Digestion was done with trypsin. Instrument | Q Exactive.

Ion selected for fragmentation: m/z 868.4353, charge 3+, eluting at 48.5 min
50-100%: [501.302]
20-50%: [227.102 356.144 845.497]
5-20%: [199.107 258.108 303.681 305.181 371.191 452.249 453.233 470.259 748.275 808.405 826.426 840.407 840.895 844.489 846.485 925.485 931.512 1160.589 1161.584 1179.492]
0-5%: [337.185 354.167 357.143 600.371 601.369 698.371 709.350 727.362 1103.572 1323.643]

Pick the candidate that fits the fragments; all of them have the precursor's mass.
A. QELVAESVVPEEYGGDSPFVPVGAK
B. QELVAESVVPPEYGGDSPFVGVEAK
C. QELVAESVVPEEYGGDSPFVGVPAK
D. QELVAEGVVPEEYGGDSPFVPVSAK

Candidate D.

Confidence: 0.99
Labelled peaks:
199.107,internal-PE-CO
227.102,internal-PE
258.108,b2
305.181,y3
354.167,b3-NH3
356.144,internal-PEE
371.191,b3
452.249,b4-H2O
453.233,b4-NH3
470.259,b4
501.302,y5
600.371,y6
709.350,b7-H2O
727.362,b7
826.426,b8
844.489,y8
925.485,b9
931.512,y9
1103.572,y11
1160.589,y12
1323.643,y13